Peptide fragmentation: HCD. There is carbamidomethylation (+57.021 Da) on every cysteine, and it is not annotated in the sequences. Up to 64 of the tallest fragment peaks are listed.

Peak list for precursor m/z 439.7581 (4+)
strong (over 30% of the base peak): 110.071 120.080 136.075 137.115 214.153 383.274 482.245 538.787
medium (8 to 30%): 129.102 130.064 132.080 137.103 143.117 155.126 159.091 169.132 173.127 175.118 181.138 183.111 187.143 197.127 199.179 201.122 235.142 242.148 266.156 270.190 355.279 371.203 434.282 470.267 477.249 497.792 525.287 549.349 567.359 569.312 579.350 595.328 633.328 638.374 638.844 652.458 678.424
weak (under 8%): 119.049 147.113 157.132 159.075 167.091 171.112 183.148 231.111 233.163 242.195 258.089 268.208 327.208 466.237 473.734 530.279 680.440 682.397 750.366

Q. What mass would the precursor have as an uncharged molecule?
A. The calculation (m/z − 1.00728) × 4 returns 1755.003 Da.

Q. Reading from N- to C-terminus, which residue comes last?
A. Arginine (R)

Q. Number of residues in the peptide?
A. 14 residues.

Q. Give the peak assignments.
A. 175.12 [y1 +R]; 466.24 [y3 +YQ]; 750.37 [y5 +HF]; 482.25 [y7 2+ +GR]; 538.79 [y8 2+ +I]; 595.33 [y9 2+ +L]; 638.84 [y10 2+ +S]; 270.19 [b2 +RL]; 383.27 [b3 +L]; 567.36 [b5 +PS]; 680.44 [b6 +L]; 473.73 [y7-NH3 2+]; 530.28 [y8-NH3 2+]; 549.35 [b5-H2O]; 242.20 [a2]; 355.28 [a3]; 143.12 [internal IG-CO]; 171.11 [internal IG]; 173.13 [internal SL-CO]; 183.11 [internal SL-H2O]; 201.12 [internal SL]; 110.07 [immonium H]; 120.08 [immonium F]; 136.08 [immonium Y]

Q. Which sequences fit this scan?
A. RLLPSLIGRHFYQR (prob. 0.99)

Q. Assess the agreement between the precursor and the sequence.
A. The calculated m/z equals 439.7587; accordingly, the error equals -1.3 ppm.

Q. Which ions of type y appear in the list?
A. y1, y3, y5, y7, y8, y9 and y10.

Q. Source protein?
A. Ribosomal L1 domain-containing protein 1 (RSL1D1, O76021), residues 163 to 176.